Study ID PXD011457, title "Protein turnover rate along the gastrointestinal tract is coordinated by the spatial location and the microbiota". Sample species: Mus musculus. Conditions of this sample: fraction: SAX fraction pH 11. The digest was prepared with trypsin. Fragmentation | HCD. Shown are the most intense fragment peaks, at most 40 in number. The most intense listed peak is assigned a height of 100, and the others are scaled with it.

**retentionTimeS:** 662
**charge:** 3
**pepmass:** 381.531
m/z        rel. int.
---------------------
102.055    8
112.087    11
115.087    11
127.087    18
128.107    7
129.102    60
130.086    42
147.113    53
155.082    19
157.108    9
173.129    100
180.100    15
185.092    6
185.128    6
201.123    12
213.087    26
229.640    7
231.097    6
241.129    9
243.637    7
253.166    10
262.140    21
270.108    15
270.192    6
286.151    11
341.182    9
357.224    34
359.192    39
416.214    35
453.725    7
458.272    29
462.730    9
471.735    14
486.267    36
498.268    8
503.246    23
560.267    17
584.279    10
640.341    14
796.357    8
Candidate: SLREPGSGPDK (confident)
Modified residues: none; Chemical formula: C47H79N15O18; Protein match: Hephaestin (Heph, Q9Z0Z4); Residues: 405-415; Residues whose order the peaks leave open: S1-L2
Fragment annotation: y1 = 147.113; y2 = 262.140; y3 = 359.192; y3^2+ = 180.100; y4 = 416.214; y5 = 503.246; y6 = 560.267; y9^2+ = 471.735; b2 = 201.123; b3 = 357.224; b4 = 486.267; b4^2+ = 243.637; b6 = 640.341; y1-18 = 129.102; y1-17 = 130.086; y3-18 = 341.182; y9-18^2+ = 462.730; a2 = 173.129; a4 = 458.272; internal PG-28 = 127.087; internal PG = 155.082; internal PD-28 = 185.092; internal PD = 213.087; internal GPD = 270.108; internal LR = 270.192; internal RE = 286.151; imm. E = 102.055; imm. R-17 = 112.087